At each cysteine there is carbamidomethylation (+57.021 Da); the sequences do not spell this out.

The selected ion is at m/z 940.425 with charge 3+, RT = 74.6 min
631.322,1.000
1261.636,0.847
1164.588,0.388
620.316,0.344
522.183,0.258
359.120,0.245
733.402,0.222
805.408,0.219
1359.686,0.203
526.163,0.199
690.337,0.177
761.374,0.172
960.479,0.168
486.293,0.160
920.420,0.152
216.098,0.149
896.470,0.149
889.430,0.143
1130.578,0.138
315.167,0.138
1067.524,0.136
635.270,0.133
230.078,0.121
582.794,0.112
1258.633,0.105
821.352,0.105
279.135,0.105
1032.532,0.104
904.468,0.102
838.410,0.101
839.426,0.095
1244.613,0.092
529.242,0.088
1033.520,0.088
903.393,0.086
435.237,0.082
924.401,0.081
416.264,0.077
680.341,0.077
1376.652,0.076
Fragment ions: 279.135 y2 +PY; 435.237 y3 +R; 620.316 y5 +GQ; 733.402 y6 +I; 896.470 y7 +Y; 1067.524 y9 +GN; 1164.588 y10 +P; 582.794 y10^2; 1261.636 y11 +P; 631.322 y11^2; 1376.652 y12 +D; 230.078 b2 +ND; 359.120 b3 +E; 522.183 b4 +Y; 635.270 b5 +I; 821.352 b6 +W; 920.420 b7 +V; 1244.613 y11-NH3; 903.393 b7-NH3; 526.163 int. CSYD; 529.242 int. PPGNY
Best candidate: NDEYIWVICSYDPPGNYIGQRPY
Confidence: probable
Formula: C129H179N31O39S
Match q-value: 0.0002
Observed mass: 2818.253 Da
Order taken from the database: N1-D2, I8-Y11, G15-N16, G19-Q20, P22-Y23

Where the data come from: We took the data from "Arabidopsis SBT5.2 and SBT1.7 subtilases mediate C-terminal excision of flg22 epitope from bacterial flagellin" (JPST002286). Conditions of this sample: organism: Arabidopsis thaliana; strain: Columbia; material: submerged culture medium; genotype: wild type; medium: B5 liquid medium with 1% sucrose; extract: Lys-C/trypsin digest. The proteins were cleaved with trypsin. Fragmentation by HCD; spectra measured on Q Exactive.